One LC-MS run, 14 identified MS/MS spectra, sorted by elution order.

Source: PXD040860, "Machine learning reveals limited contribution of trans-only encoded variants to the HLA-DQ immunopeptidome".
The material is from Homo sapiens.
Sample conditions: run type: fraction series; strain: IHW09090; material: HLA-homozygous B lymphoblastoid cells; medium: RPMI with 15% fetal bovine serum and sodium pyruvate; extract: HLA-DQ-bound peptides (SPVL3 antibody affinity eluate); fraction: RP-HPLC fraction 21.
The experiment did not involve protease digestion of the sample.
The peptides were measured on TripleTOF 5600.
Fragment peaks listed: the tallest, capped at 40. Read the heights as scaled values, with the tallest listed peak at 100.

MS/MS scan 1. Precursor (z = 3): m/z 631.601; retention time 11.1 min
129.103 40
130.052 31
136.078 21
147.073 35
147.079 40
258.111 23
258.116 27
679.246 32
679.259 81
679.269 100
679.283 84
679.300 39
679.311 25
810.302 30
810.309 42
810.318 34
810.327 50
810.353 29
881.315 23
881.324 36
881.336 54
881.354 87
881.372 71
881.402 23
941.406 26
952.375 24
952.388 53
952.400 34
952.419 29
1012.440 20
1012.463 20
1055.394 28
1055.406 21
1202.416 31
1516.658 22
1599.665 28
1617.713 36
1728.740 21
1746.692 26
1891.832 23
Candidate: ERYDDMAACM(ox)KSVTEQ 90%
Species: Homo sapiens
Fragment assignments: y1 at 147.079, y8 at 941.406, y9 at 1012.440, b5 at 679.269, b6 at 810.309, b7 at 881.354, b8 at 952.388, b9 at 1055.394, b10 at 1202.416, b15 at 1746.692, y1-NH3 at 130.052, y2-H2O at 258.111, b14-H2O at 1599.665, immonium Y at 136.078

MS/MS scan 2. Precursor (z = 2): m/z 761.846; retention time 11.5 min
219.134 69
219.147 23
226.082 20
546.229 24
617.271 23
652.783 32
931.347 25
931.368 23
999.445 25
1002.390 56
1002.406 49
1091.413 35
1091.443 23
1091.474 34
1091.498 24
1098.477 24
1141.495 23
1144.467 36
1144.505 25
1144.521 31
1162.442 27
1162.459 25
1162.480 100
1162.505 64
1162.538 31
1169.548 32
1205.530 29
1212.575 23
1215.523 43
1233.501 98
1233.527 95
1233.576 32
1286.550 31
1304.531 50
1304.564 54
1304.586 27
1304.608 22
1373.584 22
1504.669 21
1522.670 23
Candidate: ENEDARSM(ox)AAAAASL 90%
Species: Homo sapiens
Fragment assignments: y2 at 219.134, b10 at 1091.443, b10 2+ at 546.229, b11 at 1162.480, b12 at 1233.527, b12 2+ at 617.271, b13 at 1304.564, b13 2+ at 652.783, b2-H2O at 226.082, b8-H2O at 931.347, b9-H2O at 1002.390, b11-H2O at 1144.467, b12-H2O at 1215.523, b13-H2O at 1286.550, b14-H2O at 1373.584, a12 at 1205.530

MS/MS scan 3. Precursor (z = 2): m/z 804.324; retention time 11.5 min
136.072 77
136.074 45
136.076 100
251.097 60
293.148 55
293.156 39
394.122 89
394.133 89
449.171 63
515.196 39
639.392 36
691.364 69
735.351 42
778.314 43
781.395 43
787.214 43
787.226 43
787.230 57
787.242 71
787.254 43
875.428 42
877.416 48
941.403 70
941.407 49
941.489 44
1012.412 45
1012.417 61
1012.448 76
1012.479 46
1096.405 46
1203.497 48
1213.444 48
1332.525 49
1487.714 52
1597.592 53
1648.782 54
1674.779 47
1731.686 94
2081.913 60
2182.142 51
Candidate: YDDMAACM(ox)KSVTEQ 90%
Species: Homo sapiens
Fragment assignments: y6 at 691.364, y8 at 941.407, y9 at 1012.448, b3 at 394.122, b12 at 1332.525, immonium Y at 136.076

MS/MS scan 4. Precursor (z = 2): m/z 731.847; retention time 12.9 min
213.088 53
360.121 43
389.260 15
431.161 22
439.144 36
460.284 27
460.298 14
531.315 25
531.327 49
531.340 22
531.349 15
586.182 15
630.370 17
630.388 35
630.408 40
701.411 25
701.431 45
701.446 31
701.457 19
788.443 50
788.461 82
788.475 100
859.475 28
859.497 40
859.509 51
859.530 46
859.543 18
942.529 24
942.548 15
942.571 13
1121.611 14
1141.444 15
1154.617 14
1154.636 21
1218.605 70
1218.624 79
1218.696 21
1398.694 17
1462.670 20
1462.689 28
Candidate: EDPDM(ox)ASAVAAIRT 99%
Species: Homo sapiens
Fragment assignments: y4 at 460.284, y5 at 531.327, y6 at 630.388, y7 at 701.431, y8 at 788.461, y9 at 859.497, y12 at 1218.624, y10-CH4SO at 942.529, y12-CH4SO at 1154.617, b4-H2O at 439.144, b5-H2O at 586.182, precursor at 1462.689, int. PDM(ox) at 360.121, int. PDM(ox)A at 431.161

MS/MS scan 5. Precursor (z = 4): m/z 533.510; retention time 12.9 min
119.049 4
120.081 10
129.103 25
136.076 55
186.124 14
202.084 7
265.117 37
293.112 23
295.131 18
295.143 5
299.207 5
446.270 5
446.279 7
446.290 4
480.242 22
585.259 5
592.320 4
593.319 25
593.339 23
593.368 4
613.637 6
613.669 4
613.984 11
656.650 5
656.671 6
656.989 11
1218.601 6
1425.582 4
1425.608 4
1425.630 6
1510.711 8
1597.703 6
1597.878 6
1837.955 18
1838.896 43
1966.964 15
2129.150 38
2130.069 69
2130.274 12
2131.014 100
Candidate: YEGERAM(ox)TKDNNLLGKFE 90%
Species: Homo sapiens
Fragment assignments: y2 at 295.131, y4 at 480.242, y16 at 1838.896, y16 3+ at 613.637, y17 3+ at 656.650, b2 at 293.112, b12 at 1425.608, a2 at 265.117, precursor at 2131.014, int. LGK at 299.207, immonium F at 120.081, immonium Y at 136.076, y17 3+ M+1 at 656.989

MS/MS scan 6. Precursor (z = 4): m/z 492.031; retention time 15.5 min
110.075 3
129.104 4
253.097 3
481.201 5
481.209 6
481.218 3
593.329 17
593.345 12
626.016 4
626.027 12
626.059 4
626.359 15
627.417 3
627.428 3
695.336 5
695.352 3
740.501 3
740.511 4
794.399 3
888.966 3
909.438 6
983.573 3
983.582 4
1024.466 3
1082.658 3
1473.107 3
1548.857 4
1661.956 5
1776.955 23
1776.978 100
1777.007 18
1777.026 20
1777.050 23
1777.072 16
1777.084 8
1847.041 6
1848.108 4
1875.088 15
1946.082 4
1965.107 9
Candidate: KKKEIIQDVTLHDLDVA 99%
Species: Homo sapiens
Fragment assignments: b2 2+ at 129.104, b5 at 627.417, b6 at 740.501, b8 at 983.582, b9 at 1082.658, b13 at 1548.857, b14 at 1661.956, b15 at 1776.978, b16 3+ at 626.027, precursor at 1965.107, int. HDLD at 481.201, b16 3+ M+1 at 626.359

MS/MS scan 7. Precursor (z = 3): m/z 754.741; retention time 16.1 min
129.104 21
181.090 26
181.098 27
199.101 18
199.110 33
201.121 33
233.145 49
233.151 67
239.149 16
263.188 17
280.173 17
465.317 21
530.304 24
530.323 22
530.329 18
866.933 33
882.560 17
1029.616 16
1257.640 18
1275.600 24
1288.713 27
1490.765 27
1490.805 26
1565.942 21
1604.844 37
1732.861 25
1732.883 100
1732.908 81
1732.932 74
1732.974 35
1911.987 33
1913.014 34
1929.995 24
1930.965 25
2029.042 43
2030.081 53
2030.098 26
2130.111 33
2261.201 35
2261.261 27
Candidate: VPTKKSQIFSTASDNQPTVTI 90%
Species: Homo sapiens
Fragment assignments: y2 at 233.151, y5 at 530.323, b9 at 1029.616, b12 at 1288.713, b14 at 1490.765, b15 at 1604.844, b16 at 1732.883, b16 2+ at 866.933, b18 at 1930.965, b19 at 2030.081, b18-H2O at 1913.014

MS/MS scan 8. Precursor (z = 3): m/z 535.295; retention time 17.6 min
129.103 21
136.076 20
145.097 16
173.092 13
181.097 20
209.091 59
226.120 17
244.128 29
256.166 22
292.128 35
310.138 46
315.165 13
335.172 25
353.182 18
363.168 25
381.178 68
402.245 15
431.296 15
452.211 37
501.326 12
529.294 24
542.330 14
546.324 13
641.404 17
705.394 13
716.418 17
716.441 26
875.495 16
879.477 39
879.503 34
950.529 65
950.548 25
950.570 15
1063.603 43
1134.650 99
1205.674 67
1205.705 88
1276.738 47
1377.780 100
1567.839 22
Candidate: EPTAAAIAYGLDKKVG 99%
Species: Homo sapiens
Fragment assignments: y4 at 431.296, y5 at 546.324, y7 at 716.441, y8 at 879.503, y9 at 950.529, y10 at 1063.603, y11 at 1134.650, y12 at 1205.674, y13 at 1276.738, y14 at 1377.780, y6-H2O at 641.404, b2-H2O at 209.091, b3-H2O at 310.138, b4-H2O at 381.178, b5-H2O at 452.211, precursor-H2O 3+ at 529.294, int. TA-CO at 145.097, int. TA at 173.092, int. DK at 244.128, int. AAI at 256.166, int. AYG at 292.128, int. TAAA at 315.165, immonium Y at 136.076

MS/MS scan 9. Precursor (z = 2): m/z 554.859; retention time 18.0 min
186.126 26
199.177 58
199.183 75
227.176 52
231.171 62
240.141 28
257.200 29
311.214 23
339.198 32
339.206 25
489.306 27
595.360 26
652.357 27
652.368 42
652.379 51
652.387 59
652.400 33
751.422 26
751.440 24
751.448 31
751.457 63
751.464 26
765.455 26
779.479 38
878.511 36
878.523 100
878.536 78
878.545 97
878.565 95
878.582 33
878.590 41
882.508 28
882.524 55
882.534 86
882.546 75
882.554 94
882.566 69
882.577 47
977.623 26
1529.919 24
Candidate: IIGAGKPAAVVL 90%
Species: Homo sapiens
Fragment assignments: y2 at 231.171, y10 at 882.546, b2 at 227.176, b9 at 779.479, b10 at 878.545, b11 at 977.623, b11 2+ at 489.306, a2 at 199.183, int. PAAV at 339.206

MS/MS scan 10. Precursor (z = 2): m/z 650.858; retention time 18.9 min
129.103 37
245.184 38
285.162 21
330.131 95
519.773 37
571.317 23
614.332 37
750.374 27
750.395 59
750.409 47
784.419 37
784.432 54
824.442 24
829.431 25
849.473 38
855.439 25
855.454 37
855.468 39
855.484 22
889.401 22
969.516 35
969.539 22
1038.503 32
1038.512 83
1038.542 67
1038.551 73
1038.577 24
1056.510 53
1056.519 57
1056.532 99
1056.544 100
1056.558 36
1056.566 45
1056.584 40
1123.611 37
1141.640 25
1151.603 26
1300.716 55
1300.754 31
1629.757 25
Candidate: VDDLKGGVAGGSIL 90%
Fragment assignments: y2 at 245.184, b3 at 330.131, b5 at 571.317, b8 at 784.419, b9 at 855.454, b11 at 969.516, b12 at 1056.532, b12-H2O at 1038.512, b12-H2O 2+ at 519.773, b13-H2O at 1151.603, precursor at 1300.716

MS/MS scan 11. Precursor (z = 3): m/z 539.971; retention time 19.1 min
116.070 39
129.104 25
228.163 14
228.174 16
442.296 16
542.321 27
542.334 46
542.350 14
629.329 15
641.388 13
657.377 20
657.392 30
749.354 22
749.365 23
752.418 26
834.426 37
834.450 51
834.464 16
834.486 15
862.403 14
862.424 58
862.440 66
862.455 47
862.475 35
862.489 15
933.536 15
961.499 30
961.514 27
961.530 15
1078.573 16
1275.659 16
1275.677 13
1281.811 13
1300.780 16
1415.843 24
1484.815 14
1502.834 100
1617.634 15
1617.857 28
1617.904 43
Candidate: SDYIRGGIVSQVKVP 99%
Species: Homo sapiens
Fragment assignments: y1 at 116.070, y4 at 442.296, y6 at 657.392, y13 at 1415.843, b7 at 749.354, b8 at 862.440, b9 at 961.514, b12 at 1275.677, b14 at 1502.834, b12-H2O 2+ at 629.329, b14-H2O at 1484.815, a8 at 834.450, precursor at 1617.904

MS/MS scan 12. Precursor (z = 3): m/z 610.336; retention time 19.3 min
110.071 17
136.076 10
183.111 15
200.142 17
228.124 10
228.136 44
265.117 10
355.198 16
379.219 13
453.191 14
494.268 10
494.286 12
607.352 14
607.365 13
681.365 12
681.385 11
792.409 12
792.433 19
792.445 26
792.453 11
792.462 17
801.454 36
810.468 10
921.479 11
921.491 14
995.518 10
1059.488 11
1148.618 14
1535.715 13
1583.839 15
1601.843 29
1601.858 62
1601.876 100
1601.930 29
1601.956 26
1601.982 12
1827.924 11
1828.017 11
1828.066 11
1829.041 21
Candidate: LNPEKVNIEGGAIALGHP 90%
Species: Homo sapiens
Fragment assignments: y5 at 494.268, y6 at 607.352, y9 at 792.433, y10 at 921.479, y12 at 1148.618, y16 at 1601.858, b2 at 228.136, b6 at 681.385, y16-H2O at 1583.839, a2 at 200.142, int. PEK at 355.198, immonium H at 110.071

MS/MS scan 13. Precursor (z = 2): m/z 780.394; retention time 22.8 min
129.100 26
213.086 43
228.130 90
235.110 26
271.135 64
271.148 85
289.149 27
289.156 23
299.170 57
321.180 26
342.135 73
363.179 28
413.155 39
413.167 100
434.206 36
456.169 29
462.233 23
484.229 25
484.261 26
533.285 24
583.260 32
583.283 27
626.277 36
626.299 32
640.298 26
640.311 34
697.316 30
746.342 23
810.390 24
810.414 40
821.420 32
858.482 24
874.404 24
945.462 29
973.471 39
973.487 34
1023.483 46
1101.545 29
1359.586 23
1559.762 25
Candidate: INPDEAVAYGAAVQAA 90%
Fragment assignments: y3 at 289.149, y9 at 821.420, b2 at 228.130, b6 at 640.298, b8 at 810.390, b9 at 973.471, a9 at 945.462, precursor at 1559.762

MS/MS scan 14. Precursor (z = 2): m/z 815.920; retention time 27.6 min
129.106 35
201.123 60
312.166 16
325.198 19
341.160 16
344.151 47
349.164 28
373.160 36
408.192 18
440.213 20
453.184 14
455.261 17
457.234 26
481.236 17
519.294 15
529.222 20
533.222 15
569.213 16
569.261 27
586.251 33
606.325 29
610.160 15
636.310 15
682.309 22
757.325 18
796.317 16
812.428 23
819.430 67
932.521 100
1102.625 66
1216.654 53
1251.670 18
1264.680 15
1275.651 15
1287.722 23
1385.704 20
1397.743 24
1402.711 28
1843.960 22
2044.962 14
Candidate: DIDANGILNVSAVDKS 90%
Species: Homo sapiens
Fragment assignments: y6 at 606.325, y8 at 819.430, y9 at 932.521, y11 at 1102.625, y12 at 1216.654, y13 at 1287.722, y14 at 1402.711, b3 at 344.151, b5 at 529.222, b6 at 586.251, b8 at 812.428, y14-NH3 at 1385.704, b6-NH3 at 569.213, b7-NH3 at 682.309, b13-H2O at 1264.680, a2 at 201.123